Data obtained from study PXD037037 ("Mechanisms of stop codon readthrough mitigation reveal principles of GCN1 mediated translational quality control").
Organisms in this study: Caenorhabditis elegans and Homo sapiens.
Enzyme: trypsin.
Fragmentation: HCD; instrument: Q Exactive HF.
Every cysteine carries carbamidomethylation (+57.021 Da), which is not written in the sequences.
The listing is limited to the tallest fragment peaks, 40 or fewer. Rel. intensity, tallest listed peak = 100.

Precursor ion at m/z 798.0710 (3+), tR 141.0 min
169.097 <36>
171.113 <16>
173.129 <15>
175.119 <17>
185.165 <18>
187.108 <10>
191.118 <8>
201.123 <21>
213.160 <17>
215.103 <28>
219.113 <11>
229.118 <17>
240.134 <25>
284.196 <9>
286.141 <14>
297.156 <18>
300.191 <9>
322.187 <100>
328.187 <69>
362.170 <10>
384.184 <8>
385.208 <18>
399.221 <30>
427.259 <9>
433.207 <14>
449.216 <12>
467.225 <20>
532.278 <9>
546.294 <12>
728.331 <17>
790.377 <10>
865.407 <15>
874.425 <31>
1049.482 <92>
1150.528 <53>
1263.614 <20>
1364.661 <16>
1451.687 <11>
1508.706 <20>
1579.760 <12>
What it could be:
  VDIVAFPAAGSTITPSHSFGDFR, 0.99
Modified residues: none
Monoisotopic mass: 2391.1859 Da
Precursor error: +2.2 ppm
Intensity explained: 87%
Bonds covered: 16 of 22
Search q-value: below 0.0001
Protein: PIPK domain-containing protein (ppk-1, O01759)
Precursor neutral mass: 2391.191 Da
Order taken from the database: V1-D2, A5-F6, P7-A8, P15-S16, S18-G20
Fragment matches: 175.119 [y1], 322.187 [y2], 219.113 [y3²⁺], 728.331 [y6], 865.407 [y7], 433.207 [y7²⁺], 1049.482 [y9], 1150.528 [y10], 1263.614 [y11], 1364.661 [y12], 1451.687 [y13], 1508.706 [y14], 1579.760 [y15], 790.377 [y15²⁺], 874.425 [y17²⁺], 215.103 [b2], 328.187 [b3], 427.259 [b4], 187.108 [a2], 300.191 [a3], 169.097 [internal-PA], 171.113 [internal-VA], 185.165 [internal-IV-CO], 201.123 [internal-DI-CO], 213.160 [internal-IV], 229.118 [internal-DI], 240.134 [internal-PAA], 284.196 [internal-IVA], 286.141 [internal-TPS], 297.156 [internal-PAAG], 399.221 [internal-DIVA]